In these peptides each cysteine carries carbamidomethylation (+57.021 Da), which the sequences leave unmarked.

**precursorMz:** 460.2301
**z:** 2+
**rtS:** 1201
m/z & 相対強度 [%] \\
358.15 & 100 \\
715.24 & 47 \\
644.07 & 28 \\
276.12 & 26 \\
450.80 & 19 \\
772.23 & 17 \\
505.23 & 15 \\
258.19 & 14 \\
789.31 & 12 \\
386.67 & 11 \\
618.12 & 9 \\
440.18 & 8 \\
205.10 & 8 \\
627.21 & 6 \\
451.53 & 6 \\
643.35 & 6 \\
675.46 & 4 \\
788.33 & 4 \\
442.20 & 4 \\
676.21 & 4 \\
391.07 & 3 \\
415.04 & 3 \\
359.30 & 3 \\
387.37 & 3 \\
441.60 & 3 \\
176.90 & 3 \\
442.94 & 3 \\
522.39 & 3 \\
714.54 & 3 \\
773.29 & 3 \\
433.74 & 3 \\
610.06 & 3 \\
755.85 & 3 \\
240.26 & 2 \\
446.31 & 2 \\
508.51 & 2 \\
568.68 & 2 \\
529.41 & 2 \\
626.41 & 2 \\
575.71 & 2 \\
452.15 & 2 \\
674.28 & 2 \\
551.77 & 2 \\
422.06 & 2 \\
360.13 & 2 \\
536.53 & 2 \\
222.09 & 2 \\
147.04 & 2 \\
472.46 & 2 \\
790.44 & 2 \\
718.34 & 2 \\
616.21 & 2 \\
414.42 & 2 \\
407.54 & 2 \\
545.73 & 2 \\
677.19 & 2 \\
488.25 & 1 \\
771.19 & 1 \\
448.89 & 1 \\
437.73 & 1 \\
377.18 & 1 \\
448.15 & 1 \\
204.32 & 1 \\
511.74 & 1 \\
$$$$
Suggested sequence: FGPLNDEK
Match confidence: 99%
Alternatives: none
PTMs: none
Elemental formula: C41H62N10O14
Calculated mass: 918.4447 Da
Error: +1.0 ppm
Matched intensity: 63%
Bonds covered: 6 of 7
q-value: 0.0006
Protein match: UPF0251 protein C8U37_10850 (C8U37_10850, A0A2T5IL03)
Location: 19-26
Order taken from the database: E7-K8
Peak annotations:
ion	m/z
y2	276.12
y3	391.07
y4	505.23
y5	618.12
y6	715.24
y6++	358.15
y7	772.23
y7++	386.67
b2	205.10
b4	415.04
b6	644.07
b6-NH3	627.21
a2	176.90

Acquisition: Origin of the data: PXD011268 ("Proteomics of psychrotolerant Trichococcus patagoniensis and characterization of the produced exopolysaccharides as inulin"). This sample is of Trichococcus patagoniensis origin. The study examines cold adaptation in the psychrotolerant bacterium Trichococcus patagoniensis, which grows best at 30 °C but can grow below 0 °C and produces exopolysaccharide in the cold. Proteomes of cells grown at 0 °C and 30 °C were compared in quadruplicate cultures. Each sample was split into 4 gel slices, and the exopolysaccharide was characterised. Conditions of this sample: strain: DSM 18806T; material: cells; treatment: growth at 0 °C; extract: French press lysate, in-gel tryptic digest; fraction: gel slice d. Cleavage enzyme: trypsin. The measurements used LTQ Orbitrap as the mass spectrometer and CID for fragmentation. Fragments were measured at unit resolution, so match them within 0.5 m/z.